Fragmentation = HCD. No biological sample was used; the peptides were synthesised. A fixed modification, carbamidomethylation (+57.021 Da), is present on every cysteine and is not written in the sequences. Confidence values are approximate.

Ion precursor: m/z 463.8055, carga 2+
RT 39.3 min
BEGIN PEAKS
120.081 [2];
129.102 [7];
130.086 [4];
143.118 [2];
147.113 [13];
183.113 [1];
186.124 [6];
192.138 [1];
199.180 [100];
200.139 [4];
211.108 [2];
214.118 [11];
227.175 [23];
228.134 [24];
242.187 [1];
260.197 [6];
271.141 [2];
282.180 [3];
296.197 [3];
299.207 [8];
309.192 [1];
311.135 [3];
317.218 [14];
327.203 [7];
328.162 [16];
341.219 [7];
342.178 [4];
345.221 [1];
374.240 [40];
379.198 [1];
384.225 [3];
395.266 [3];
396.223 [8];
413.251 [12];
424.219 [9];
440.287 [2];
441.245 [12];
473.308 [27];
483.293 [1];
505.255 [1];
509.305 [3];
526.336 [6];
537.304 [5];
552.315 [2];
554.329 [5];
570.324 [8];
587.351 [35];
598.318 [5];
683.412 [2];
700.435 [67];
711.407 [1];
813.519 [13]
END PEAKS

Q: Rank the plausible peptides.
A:
  IIINVGGIK, 99%

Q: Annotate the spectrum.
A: 147.113 y(1), 260.197 y(2), 317.218 y(3), 374.240 y(4), 473.308 y(5), 587.351 y(6), 700.435 y(7), 813.519 y(8), 227.175 b(2), 129.102 y(1)-H2O, 130.086 y(1)-NH3, 242.187 y(2)-H2O, 299.207 y(3)-H2O, 570.324 y(6)-NH3, 683.412 y(7)-NH3, 199.180 a(2), 186.124 NV-CO internal, 200.139 IN-CO internal, 214.118 NV internal, 228.134 IN internal, 271.141 NVG internal, 327.203 INV internal, 328.162 NVGG internal, 341.219 IIN internal, 384.225 INVG internal, 440.287 IINV internal